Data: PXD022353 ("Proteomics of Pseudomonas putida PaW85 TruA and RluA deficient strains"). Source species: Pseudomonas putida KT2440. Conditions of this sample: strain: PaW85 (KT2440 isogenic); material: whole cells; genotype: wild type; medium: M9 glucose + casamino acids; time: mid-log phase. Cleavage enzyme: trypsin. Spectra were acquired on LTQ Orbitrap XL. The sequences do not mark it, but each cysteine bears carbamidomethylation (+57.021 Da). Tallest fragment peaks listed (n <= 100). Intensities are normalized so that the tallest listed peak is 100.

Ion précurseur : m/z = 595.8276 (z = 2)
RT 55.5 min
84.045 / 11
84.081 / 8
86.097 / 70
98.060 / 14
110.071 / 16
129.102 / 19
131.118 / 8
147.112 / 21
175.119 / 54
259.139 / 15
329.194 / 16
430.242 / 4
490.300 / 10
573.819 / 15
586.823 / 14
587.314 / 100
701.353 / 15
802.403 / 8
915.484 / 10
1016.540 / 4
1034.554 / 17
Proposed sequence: RAGSSLETITR
Est. probability: 0.99
Elemental formula: C48H87N17O18 | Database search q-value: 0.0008 | Source protein: Methyl-accepting chemotaxis protein McpQ (mcpQ, Q88D09) | Protein's organism: Pseudomonas putida
Peak assignments: immonium E-H2O 84.045 | immonium L/I 86.097 | y1 175.119 | y2-NH3 259.139 | y4 490.300 | precursor-H2O++ 586.823 | precursor-NH3++ 587.314 | b7 701.353 | b8 802.403 | b9 915.484 | b10 1016.540 | y10 1034.554